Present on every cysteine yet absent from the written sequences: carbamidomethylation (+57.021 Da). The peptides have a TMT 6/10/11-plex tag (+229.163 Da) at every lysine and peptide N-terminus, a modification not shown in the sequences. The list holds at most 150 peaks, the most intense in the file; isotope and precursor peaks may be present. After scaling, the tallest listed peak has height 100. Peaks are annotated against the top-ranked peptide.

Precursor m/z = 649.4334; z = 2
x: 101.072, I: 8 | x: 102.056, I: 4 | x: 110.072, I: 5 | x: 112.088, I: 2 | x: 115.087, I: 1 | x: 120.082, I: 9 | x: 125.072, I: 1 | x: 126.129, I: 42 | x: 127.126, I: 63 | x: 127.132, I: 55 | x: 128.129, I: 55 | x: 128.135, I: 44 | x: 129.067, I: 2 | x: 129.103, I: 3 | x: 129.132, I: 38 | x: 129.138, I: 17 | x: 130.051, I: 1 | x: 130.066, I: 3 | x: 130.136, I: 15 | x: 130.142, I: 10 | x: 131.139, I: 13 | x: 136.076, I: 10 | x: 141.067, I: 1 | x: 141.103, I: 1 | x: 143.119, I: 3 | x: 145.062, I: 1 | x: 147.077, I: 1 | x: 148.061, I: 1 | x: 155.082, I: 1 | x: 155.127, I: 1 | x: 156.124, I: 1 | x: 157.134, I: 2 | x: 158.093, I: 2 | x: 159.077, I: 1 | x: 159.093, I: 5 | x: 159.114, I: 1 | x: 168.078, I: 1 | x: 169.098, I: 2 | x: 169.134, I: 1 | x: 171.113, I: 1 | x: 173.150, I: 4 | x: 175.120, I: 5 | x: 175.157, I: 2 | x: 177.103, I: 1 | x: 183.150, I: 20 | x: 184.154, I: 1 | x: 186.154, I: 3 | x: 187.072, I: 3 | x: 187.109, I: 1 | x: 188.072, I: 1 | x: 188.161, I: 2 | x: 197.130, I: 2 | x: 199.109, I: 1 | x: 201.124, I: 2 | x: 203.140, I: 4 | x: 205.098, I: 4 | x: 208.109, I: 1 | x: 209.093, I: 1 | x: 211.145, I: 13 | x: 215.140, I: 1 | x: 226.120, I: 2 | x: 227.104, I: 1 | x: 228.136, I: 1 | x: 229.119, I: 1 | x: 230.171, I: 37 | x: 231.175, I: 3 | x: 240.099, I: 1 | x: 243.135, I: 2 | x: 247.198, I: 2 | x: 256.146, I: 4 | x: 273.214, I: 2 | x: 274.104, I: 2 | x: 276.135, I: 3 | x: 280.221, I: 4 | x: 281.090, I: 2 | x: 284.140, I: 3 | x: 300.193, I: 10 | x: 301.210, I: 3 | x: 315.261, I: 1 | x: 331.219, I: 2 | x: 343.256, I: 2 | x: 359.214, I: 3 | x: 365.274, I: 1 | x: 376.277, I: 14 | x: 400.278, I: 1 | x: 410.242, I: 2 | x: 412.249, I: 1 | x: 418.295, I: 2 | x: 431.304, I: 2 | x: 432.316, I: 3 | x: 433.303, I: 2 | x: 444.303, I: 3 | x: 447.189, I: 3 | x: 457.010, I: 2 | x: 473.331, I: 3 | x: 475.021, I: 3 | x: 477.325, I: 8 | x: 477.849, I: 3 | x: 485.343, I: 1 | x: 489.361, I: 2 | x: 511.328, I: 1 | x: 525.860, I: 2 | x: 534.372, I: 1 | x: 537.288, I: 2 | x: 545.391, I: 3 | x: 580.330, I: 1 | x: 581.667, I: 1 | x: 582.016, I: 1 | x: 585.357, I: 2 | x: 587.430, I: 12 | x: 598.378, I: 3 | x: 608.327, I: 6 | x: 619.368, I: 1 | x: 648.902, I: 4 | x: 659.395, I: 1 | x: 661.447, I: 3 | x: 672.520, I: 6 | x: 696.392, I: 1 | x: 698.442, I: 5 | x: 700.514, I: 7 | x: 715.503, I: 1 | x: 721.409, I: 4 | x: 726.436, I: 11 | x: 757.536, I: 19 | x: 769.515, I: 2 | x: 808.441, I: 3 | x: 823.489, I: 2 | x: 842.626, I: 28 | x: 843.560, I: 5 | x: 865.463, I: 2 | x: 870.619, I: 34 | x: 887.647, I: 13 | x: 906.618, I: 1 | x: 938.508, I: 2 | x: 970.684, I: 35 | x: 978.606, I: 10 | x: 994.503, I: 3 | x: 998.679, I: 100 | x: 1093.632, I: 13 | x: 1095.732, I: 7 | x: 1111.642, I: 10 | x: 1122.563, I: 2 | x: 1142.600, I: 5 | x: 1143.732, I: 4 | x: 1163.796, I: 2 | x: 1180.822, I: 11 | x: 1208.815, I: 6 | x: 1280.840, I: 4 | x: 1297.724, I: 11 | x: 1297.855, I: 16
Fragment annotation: 101.072 imm. Q, 126.129 reporter ion, 127.126 reporter ion, 127.132 reporter ion, 128.129 reporter ion, 128.135 reporter ion, 129.132 reporter ion, 129.138 reporter ion, 130.136 reporter ion, 130.142 reporter ion, 131.139 reporter ion, 203.140 y2, 230.171 tag ion, 231.175 tag ion M+1, 300.193 y3, 410.242 y4-H2O, 587.430 b1, 672.520 a2, 700.514 b2, 757.536 b3, 842.626 a4, 870.619 b4, 970.684 a5, 998.679 b5, 1095.732 b6, 1180.822 a7, 1208.815 b7
First choice: KLGLQPIA - 0.99
Bond coverage: 7 of 7
Organism: Cupriavidus necator
Observed mass: 1296.852 Da
Cleavage: one end was not made by the enzyme

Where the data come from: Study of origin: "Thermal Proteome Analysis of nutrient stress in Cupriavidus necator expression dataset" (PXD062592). The material is from Cupriavidus necator H16. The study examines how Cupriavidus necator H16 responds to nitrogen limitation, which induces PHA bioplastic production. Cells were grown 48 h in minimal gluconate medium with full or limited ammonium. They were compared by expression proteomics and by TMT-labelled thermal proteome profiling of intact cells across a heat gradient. Sample details: strain: H16; material: cells. Digestion enzyme: trypsin. Measured on Q Exactive. Fragment peaks have been charge-reduced to 1+ wherever their charge could be determined.